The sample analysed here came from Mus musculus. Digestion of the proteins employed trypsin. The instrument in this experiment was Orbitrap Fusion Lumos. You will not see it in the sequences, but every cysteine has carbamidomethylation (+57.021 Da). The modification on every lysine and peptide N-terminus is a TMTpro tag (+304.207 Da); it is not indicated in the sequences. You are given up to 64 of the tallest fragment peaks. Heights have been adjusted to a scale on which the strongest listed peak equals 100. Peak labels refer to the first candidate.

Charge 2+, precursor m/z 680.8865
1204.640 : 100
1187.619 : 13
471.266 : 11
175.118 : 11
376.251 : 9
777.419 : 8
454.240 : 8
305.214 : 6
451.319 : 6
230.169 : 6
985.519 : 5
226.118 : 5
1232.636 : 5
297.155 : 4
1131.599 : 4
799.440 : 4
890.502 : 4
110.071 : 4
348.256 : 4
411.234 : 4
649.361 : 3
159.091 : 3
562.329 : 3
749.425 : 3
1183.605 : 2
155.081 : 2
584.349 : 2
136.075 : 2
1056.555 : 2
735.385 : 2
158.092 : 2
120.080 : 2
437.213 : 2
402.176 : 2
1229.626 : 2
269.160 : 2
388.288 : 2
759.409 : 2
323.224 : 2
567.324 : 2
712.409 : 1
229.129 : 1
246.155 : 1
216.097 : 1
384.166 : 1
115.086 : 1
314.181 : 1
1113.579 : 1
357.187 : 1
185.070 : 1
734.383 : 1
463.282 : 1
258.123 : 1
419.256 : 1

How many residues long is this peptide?
Residues: 10.

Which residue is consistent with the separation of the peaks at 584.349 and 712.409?
The gap amounts to 128.060; the matching residue is glutamine (Q) at residue mass 128.059.

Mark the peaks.
y1 +R (175.118), y2 +A (246.155), y5 +PGA (471.266), y6 +L (584.349), y7 +Q (712.409), y8 +S (799.440), y9 +W (985.519), b1 +A (376.251), b2 +W (562.329), b3 +S (649.361), b4 +Q (777.419), b5 +L (890.502), y1-NH3 (158.092), y2-NH3 (229.129), y4-NH3 (357.187), y5-NH3 (454.240), y6-NH3 (567.324), b4-H2O (759.409), a1 (348.256), a4 (749.425), internal PGA (226.118), internal PGAA (297.155), internal WSQ-H2O (384.166), internal WSQ (402.176), immonium W (159.091), intact tag (305.214)

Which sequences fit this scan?
AWSQLPGAAR (prob. 99%)

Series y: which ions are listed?
y1, y2, y5, y6, y7, y8 and y9.

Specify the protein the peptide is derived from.
Aldehyde dehydrogenase family 16 member A1 (Aldh16a1, Q571I9), residues 92 to 101.

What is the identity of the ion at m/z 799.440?
The identity of the m/z 799.440 peak is y8: the last 8 residues (SQLPGAAR), charge 1+.